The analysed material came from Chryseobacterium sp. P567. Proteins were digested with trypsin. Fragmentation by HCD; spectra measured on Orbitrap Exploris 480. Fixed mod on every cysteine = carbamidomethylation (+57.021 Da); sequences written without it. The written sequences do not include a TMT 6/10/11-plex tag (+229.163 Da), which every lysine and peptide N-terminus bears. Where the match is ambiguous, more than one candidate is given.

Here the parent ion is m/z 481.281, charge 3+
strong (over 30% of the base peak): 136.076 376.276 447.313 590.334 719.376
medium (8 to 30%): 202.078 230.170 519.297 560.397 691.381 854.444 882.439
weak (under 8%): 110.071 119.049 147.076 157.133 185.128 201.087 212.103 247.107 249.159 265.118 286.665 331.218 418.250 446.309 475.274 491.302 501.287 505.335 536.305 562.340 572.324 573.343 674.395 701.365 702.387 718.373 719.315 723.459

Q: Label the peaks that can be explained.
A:
- y2, 447.31
- immonium Y, 136.08
- b5, 719.38
- y1, 376.28
- b4, 590.33
- y3, 560.40
- b6, 882.44
- a5, 691.38
- b3, 519.30
- cleaved tag, 230.17
- a6, 854.44
- y4, 723.46
- b3-H2O, 501.29
- a4, 562.34
- b4-H2O, 572.32
- b2, 418.25
- b1, 331.22
- internal AE, 201.09
- a3, 491.30
- internal LA-CO, 157.13
- internal LA, 185.13
- b5-H2O, 701.37
- precursor-H2O+++, 475.27

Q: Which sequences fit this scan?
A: TSTAEYLAK
Reliability: 99%
Other candidates: none found

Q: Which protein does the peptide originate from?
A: Thioredoxin peroxidase (EG352_01650, A0A1Z3VZB8, Chryseobacterium indologenes), residues 201 to 209; the same sequence is also encoded elsewhere (other genes: 3).

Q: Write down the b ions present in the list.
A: b1, b2, b3, b4, b5 and b6.

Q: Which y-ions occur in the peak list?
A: y1, y2, y3 and y4.

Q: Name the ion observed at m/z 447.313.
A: Ion y2 is the peak at m/z 447.313: the last 2 residues (AK), charge 1+.